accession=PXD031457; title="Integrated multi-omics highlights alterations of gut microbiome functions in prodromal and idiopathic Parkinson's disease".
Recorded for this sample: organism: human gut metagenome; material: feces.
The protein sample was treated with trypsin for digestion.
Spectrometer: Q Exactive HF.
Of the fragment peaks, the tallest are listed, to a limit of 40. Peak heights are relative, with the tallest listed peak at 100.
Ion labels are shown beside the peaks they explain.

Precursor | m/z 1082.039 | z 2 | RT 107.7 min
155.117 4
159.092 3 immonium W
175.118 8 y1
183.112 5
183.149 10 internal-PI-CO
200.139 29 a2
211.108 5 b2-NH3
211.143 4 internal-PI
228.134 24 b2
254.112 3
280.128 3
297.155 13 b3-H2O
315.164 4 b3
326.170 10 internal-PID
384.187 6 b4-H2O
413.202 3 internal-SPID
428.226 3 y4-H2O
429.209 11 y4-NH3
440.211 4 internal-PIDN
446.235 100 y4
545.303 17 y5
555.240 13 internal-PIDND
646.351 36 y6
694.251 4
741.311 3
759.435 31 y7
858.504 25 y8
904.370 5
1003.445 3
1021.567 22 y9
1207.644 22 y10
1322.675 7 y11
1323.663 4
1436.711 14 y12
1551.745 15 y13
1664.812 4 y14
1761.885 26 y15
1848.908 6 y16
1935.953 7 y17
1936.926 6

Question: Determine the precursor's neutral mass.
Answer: Multiplying (m/z − 1.00728) by 2 gives a neutral mass of 2162.063 Da.

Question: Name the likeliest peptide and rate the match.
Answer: NLSSPIDNDWYVITVPSSR
Match confidence: almost certain, 99%

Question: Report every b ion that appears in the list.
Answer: b2 and b3.

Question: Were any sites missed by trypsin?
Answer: Zero.

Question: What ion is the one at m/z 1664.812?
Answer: m/z 1664.812 is labelled y14, which refers to the last 14 residues (IDNDWYVITVPSSR), charge 1+.